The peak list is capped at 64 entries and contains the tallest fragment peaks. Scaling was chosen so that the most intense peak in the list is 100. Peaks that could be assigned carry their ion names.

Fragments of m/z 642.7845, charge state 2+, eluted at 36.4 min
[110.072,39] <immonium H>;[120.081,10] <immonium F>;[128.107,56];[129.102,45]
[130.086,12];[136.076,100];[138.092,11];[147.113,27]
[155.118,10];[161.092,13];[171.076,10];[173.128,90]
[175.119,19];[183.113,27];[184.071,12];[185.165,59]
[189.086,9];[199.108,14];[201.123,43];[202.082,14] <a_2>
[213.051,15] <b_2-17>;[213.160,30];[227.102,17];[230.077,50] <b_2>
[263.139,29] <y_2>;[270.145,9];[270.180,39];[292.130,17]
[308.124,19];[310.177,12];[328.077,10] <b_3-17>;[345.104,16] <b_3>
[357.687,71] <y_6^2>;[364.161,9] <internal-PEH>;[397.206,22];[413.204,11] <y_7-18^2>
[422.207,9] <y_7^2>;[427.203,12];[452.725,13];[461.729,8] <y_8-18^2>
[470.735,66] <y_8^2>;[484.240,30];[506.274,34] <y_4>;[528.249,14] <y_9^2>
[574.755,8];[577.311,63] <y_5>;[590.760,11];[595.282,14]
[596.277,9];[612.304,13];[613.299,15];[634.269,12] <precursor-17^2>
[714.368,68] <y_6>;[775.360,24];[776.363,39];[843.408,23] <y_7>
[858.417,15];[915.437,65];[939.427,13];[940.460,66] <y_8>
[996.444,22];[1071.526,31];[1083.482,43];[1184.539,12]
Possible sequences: {"NDDPEHASRPF": "99%"}
Modifications: none
Chemical formula: C54H77N17O20
Calculated mass: 1283.5531 Da
Mass error: +1.1 ppm
Share of listed intensity explained: 37%
Cleavages seen: 7 of 10
Order not fixed by the main ion series: N1-D2, S8-R9, P10-F11

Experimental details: Multi-omics study (metagenomics, metatranscriptomics, metabolomics and metaproteomics) of fecal microbiomes from people with Parkinson's disease, people with idiopathic REM sleep behaviour disorder (a prodrome of Parkinson's disease) and healthy controls. These runs are label-free metaproteomics of stool samples, aimed at functional differences of the gut microbiome between the groups. Conditions of this sample: organism: human gut metagenome; material: feces. Enzyme used for proteolysis: trypsin. MS instrument: Q Exactive HF.